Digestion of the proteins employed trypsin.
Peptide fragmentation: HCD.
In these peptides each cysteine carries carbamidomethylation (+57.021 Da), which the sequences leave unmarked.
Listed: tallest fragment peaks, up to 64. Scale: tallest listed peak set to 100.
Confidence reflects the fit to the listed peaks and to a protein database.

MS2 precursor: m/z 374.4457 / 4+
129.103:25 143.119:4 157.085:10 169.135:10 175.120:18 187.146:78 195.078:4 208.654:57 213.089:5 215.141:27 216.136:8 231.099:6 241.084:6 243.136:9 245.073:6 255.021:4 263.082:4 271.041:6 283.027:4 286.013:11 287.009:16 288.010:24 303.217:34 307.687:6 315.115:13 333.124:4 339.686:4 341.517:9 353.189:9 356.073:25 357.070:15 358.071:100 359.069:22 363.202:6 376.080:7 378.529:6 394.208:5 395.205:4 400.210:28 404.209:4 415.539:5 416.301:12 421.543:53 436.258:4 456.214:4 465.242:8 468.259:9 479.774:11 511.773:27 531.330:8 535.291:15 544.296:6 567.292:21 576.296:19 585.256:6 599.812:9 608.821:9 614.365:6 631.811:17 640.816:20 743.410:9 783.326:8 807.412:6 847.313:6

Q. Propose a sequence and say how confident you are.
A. TLEESKEM[+15.9949]DIKR
Probability: 99%

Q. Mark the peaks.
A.
y1 175.12
a2 187.15
y3^2 208.65
b2 215.14
internal-SK 216.14
internal-LE 243.14
y2 303.22
y5-CH4SO^2 307.69
y5^2 339.69
y8^3 341.52
y6-H2O^2 395.21
y6^2 404.21
y3 416.30
y7-CH4SO^2 436.26
y11^3 465.24
y7^2 468.26
y8-CH4SO^2 479.77
y8^2 511.77
y4 531.33
y9-CH4SO^2 544.30
y9-H2O^2 567.29
y9^2 576.30
y10-CH4SO^2 608.82
y5-CH4SO 614.37
y10-H2O^2 631.81
y10^2 640.82
y6-CH4SO 743.41
y6 807.41